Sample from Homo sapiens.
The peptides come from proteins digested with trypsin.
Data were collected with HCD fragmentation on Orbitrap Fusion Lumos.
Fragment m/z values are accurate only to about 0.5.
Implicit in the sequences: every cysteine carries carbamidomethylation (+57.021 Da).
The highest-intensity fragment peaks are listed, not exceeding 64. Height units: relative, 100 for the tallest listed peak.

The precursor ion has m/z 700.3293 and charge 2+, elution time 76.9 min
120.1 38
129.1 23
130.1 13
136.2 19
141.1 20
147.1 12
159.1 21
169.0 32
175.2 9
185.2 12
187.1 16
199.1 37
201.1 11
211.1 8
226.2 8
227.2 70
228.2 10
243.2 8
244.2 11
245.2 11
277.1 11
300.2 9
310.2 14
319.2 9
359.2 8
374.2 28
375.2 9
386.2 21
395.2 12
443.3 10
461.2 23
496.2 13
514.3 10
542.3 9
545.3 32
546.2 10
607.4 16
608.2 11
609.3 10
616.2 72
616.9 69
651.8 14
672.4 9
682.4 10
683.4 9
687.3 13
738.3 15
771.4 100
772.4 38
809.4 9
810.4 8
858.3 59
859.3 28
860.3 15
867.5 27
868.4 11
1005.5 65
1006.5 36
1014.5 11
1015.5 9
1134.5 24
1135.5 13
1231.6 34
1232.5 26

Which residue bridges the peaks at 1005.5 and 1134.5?
Gap: 129.0 | Match: glutamate (E) | Residue mass: 129.0

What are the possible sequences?
PAPEFSPEPESGR - 99%

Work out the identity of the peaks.
imm. F at 120.1, a2 at 141.1, b2 at 169.0, y1 at 175.2, y3 at 319.2, y7^2+ at 386.2, b4 at 395.2, a5 at 514.3, b5 at 542.3, y5 at 545.3, y5 isotope at 546.2, y11^2+ at 616.2, y12^2+ at 651.8, y7 at 771.4, y7 isotope at 772.4, y8 at 858.3, y8 isotope at 859.3, y9 at 1005.5, y9 isotope at 1006.5, y10 at 1134.5, y10 isotope at 1135.5, y11 at 1231.6, y11 isotope at 1232.5

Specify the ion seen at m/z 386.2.
m/z 386.2 is labelled y7^2+, which refers to the last 7 residues (PEPESGR), charge 2+.

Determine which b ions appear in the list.
b2, b4 and b5.

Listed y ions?
y1, y3, y5, y7, y8, y9, y10, y11 and y12.